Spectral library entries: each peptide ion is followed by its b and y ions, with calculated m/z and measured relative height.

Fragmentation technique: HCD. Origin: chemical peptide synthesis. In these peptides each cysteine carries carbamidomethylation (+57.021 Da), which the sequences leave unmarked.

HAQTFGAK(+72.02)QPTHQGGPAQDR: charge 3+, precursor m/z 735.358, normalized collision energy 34
m=175.119;h=24 y1
m=209.103;h=100 b2
m=290.146;h=11 y2
m=337.162;h=7 b3
m=483.231;h=18 y9²⁺
m=582.281;h=26 y11²⁺
m=643.316;h=14 y6
m=700.337;h=58 y7
m=713.337;h=12 b7
m=781.887;h=10 y14²⁺
m=810.398;h=19 y15²⁺
m=828.396;h=42 y8
m=883.932;h=12 y16²⁺
m=913.453;h=17 b8
m=934.456;h=16 y17²⁺
m=965.455;h=29 y9
m=998.485;h=16 y18²⁺
m=1034.004;h=20 y19²⁺
m=1041.511;h=21 b9
m=1066.502;h=9 y10
m=1163.555;h=88 y11
m=1291.614;h=17 y12

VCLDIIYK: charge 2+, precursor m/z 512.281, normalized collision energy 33
m=147.113;h=35 y1
m=260.106;h=53 b2
m=310.176;h=99 y2
m=423.260;h=42 y3
m=462.747;h=13 y7²⁺
m=488.217;h=7 b4
m=536.344;h=32 y4
m=601.301;h=4 b5
m=651.371;h=53 y5
m=764.455;h=100 y6
m=924.486;h=89 y7

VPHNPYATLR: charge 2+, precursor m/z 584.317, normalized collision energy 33
m=175.119;h=23 y1
m=197.128;h=5 b2
m=334.187;h=8 b3
m=448.230;h=6 b4
m=486.257;h=32 y8²⁺
m=534.783;h=18 y9²⁺
m=623.351;h=3 y5
m=720.404;h=100 y6
m=834.447;h=59 y7
m=971.506;h=26 y8
m=1068.558;h=2 y9